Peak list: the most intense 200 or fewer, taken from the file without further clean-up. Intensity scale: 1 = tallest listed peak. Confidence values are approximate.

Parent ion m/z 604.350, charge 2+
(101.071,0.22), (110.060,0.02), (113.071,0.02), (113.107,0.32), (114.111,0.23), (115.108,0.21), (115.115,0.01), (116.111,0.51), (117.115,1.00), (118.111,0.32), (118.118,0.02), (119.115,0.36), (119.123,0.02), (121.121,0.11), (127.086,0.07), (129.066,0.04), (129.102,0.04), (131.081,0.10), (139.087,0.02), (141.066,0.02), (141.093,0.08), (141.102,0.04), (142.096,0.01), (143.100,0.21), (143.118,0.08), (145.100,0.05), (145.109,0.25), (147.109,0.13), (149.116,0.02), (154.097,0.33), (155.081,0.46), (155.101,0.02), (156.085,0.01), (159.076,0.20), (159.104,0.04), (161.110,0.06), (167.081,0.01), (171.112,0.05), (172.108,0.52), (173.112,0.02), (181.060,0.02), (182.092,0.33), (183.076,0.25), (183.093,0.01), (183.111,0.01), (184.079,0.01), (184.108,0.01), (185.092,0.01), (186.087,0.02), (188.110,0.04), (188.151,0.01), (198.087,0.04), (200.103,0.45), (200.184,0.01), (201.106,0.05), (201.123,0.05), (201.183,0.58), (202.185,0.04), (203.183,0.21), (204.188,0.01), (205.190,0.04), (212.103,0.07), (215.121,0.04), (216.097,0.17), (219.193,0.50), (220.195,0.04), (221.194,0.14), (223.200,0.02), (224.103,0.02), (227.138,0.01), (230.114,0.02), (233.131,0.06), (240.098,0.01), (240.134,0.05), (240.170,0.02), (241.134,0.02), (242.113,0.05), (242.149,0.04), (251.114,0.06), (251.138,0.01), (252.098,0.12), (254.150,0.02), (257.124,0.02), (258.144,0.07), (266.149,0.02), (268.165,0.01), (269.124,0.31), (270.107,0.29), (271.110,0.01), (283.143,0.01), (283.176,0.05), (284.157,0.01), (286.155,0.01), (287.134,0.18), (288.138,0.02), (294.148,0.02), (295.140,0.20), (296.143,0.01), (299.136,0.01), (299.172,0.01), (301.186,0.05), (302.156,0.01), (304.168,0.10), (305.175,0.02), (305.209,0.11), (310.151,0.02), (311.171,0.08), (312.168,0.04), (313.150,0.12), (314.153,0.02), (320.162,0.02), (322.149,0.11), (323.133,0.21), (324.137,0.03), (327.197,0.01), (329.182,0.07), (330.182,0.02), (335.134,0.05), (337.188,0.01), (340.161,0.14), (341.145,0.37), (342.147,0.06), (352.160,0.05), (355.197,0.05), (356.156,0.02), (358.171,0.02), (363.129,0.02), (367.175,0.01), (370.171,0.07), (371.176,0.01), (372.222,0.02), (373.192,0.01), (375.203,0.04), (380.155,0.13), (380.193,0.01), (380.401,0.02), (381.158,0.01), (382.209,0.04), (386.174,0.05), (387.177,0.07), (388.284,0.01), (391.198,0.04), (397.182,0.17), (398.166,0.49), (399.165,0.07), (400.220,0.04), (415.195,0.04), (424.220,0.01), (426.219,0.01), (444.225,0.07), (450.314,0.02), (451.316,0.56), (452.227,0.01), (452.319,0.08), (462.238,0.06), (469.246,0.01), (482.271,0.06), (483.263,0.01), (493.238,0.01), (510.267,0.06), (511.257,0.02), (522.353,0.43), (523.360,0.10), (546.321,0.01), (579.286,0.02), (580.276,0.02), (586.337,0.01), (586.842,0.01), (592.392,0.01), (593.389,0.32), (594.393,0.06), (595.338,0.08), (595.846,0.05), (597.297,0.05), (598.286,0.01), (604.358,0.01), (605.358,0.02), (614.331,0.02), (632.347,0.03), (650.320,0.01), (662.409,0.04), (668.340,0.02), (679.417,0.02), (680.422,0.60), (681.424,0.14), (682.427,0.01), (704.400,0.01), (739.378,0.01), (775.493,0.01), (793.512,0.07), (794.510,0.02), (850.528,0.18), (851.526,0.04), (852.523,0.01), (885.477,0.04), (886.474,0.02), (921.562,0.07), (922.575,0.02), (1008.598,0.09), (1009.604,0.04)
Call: QASAGLSAAK(itraq8)
Match probability: 0.99
Chemical formula: C44[13C]7H90N15[15N]O17
Explained intensity: 62%
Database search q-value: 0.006
Protein's organism: Microcystis aeruginosa
Precursor neutral mass: 1206.685 Da
Residues whose order the peaks leave open: Q1-A2
Annotated peaks: 101.071 [a(1)], 113.107 [reporter ion], 114.111 [reporter ion], 115.108 [reporter ion], 115.115 [reporter ion], 116.111 [reporter ion], 117.115 [reporter ion], 118.111 [reporter ion], 118.118 [reporter ion], 119.115 [reporter ion], 119.123 [reporter ion], 121.121 [reporter ion], 129.066 [internal AG], 131.081 [internal AS-CO], 141.066 [internal AS-H2O], 143.118 [internal GL-CO], 159.076 [internal AS], 171.112 [internal GL], 172.108 [a(2)], 173.112 [a(2) 13C], 182.092 [b(2)-H2O], 183.076 [b(2)-NH3], 183.111 [internal LS-H2O], 184.079 [b(2)-NH3 13C], 198.087 [internal SAG-H2O], 200.103 [b(2)], 201.106 [b(2) 13C], 201.123 [internal LS], 212.103 [internal ASA-H2O], 216.097 [internal SAG], 230.114 [internal ASA], 240.134 [internal GLS-H2O], 241.134 [internal GLS-H2O 13C], 242.149 [internal AGL], 258.144 [internal GLS], 269.124 [b(3)-H2O], 270.107 [b(3)-NH3], 271.110 [b(3)-NH3 13C], 287.134 [b(3)], 288.138 [b(3) 13C], 329.182 [internal SAGL], 330.182 [internal SAGL 13C], 340.161 [b(4)-H2O], 341.145 [b(4)-NH3], 342.147 [b(4)-NH3 13C], 358.171 [b(4)], 397.182 [b(5)-H2O], 398.166 [b(5)-NH3], 415.195 [b(5)], 451.316 [y(1)], 452.319 [y(1) 13C], 510.267 [b(6)-H2O], 522.353 [y(2)], 523.360 [y(2) 13C], 593.389 [y(3)], 594.393 [y(3) 13C], 595.338 [precursor-H2O++], 597.297 [b(7)-H2O], 598.286 [b(7)-NH3], 662.409 [y(4)-H2O], 668.340 [b(8)-H2O], 680.422 [y(4)], 681.424 [y(4) 13C], 682.427 [y(4) 13C2], 739.378 [b(9)-H2O], 775.493 [y(5)-H2O], 793.512 [y(5)], 794.510 [y(5) 13C], 850.528 [y(6)], 851.526 [y(6) 13C], 852.523 [y(6) 13C2], 921.562 [y(7)], 1008.598 [y(8)], 1009.604 [y(8) 13C]

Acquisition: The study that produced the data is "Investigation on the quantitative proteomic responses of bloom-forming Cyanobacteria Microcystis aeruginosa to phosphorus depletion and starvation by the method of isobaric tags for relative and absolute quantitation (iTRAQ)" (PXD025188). The biological source of the sample is Microcystis aeruginosa. Recorded for this sample: strain: FACHB-905; material: cells; medium: BG-11 with varied phosphorus; time: 7 days; mixed conditions: phosphorus 5.4 mg/L (2 replicates), 0.054 mg/L (3 replicates), 0 mg/L (3 replicates); fraction: SCX fraction 5. Proteolysis was carried out with trypsin. Data were collected with HCD fragmentation on Q Exactive HF.